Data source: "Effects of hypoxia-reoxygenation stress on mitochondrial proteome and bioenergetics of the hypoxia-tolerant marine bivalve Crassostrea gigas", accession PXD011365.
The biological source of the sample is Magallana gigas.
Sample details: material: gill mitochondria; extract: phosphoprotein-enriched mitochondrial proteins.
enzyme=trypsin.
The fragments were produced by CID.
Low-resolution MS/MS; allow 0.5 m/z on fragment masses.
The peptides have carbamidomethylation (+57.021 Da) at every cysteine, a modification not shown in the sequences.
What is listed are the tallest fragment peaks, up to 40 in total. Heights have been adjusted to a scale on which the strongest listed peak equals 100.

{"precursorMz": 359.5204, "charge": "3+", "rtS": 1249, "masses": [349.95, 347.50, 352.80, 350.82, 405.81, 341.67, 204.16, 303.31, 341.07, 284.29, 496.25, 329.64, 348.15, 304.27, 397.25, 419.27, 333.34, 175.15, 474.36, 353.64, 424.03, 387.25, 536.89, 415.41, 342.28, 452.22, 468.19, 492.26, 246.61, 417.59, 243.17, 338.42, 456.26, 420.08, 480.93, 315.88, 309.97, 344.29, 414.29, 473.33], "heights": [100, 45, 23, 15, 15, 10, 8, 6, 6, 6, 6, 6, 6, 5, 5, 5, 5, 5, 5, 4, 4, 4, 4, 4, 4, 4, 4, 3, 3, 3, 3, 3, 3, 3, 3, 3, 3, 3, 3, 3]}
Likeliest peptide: EIKVDDETK 99%
Modifications: none
Chemical formula: C45H77N11O19
Calculated monoisotopic mass: 1075.5397 Da
Matched intensity: 5%
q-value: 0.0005
Neutral mass: 1075.539 Da
Explained peaks: 243.17 = b2, 341.67 = b6-H2O^2, 492.26 = y4